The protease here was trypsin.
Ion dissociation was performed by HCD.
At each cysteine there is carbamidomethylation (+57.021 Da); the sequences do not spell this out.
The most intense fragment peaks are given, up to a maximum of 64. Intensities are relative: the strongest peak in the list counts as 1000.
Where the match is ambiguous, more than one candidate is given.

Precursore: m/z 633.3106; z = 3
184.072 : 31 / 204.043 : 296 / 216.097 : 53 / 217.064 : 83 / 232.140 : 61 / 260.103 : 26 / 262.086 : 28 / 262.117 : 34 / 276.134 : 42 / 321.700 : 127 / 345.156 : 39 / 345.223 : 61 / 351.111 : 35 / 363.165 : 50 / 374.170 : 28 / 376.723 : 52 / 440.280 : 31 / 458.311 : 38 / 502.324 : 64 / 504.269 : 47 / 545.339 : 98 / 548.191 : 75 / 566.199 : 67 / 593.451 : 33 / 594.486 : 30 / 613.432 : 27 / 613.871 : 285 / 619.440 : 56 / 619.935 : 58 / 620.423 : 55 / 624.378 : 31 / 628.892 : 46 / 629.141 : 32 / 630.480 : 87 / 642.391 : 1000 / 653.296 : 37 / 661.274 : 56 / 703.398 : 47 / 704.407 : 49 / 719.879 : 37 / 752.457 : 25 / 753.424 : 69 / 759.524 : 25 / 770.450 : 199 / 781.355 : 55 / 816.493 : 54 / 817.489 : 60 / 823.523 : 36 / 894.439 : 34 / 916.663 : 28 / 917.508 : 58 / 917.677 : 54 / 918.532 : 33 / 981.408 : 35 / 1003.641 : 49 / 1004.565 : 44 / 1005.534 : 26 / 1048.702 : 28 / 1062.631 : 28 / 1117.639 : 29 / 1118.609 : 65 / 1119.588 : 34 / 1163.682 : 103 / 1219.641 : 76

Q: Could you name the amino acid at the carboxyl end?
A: Arginine, i.e. R.

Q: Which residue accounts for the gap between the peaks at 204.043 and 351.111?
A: The two peaks differ by 147.068; this matches phenylalanine (F), residue mass 147.068.

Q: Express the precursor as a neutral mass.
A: 1896.910 Da, the result of (m/z minus 1.00728) times 3.

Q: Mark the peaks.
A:
mz,ion
232.140,y2 +GR
345.223,y3 +L
458.311,y4 +L
545.339,y5 +S
642.391,y6 +P
321.700,y6^2+
770.450,y7 +Q
1219.641,y11
204.043,b1 +(carb)-C
351.111,b2 +F
566.199,b4 +NT
981.408,b8
624.378,y6-H2O
753.424,y7-NH3
376.723,y7-H2O^2+
548.191,b4-H2O
661.274,b5-H2O
216.097,int(NT)
262.117,int(FN)
276.134,int(FQ)
345.156,int(FNT-H2O)
363.165,int(FNT)

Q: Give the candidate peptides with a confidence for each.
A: {"(carb)-CFNTLTNSFQPSLLGR": 0.99}

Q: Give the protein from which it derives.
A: Double-stranded RNA-specific adenosine deaminase (ADAR, P55265), residues 851 to 866.

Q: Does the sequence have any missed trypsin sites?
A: The peptide contains none.

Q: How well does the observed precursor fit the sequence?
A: Referenced to the computed m/z of 633.3124, the error is -2.8 ppm.